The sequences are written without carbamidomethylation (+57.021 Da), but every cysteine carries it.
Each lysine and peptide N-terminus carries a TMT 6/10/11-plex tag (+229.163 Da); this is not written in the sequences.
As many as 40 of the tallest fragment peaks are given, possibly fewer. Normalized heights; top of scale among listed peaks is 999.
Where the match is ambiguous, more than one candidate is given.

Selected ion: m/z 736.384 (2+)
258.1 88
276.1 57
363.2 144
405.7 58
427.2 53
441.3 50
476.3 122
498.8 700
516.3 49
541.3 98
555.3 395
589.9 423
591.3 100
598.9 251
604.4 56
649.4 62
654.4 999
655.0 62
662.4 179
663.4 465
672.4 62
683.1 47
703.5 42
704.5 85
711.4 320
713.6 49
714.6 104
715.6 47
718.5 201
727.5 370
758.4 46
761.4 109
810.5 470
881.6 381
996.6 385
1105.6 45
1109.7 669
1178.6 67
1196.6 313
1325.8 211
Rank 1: HSSGIVADLSEQ [almost certain, 99%]
Mods: only the fixed ones | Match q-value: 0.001 | Termini: one end was not made by the enzyme | Order not shown by the fragments: G4-I5
Fragment annotation:
m/z 258.1: y2-H2O
m/z 276.1: y2
m/z 363.2: y3
m/z 405.7: b6 2+
m/z 441.3: b7 2+
m/z 476.3: y4
m/z 498.8: b8 2+
m/z 541.3: b3
m/z 555.3: b9 2+
m/z 591.3: y5
m/z 598.9: b10 2+
m/z 662.4: y6
m/z 663.4: b11 2+
m/z 711.4: b5
m/z 727.5: precursor-H2O 2+
m/z 761.4: y7
m/z 810.5: b6
m/z 881.6: b7
m/z 996.6: b8
m/z 1105.6: y11
m/z 1109.7: b9
m/z 1178.6: b10-H2O
m/z 1196.6: b10
m/z 1325.8: b11

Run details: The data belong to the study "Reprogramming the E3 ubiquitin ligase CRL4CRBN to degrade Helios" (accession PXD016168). The sample derives from Homo sapiens. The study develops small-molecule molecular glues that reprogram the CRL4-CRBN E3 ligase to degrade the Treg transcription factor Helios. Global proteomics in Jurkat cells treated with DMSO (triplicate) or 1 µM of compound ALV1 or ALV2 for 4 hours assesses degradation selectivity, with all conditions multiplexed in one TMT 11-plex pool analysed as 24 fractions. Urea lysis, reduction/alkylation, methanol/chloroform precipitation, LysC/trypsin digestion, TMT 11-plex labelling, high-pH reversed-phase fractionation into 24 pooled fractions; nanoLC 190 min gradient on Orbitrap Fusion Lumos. Cleavage enzyme: trypsin. Setup: Orbitrap Fusion Lumos, CID. Fragment tolerance: 0.5 m/z.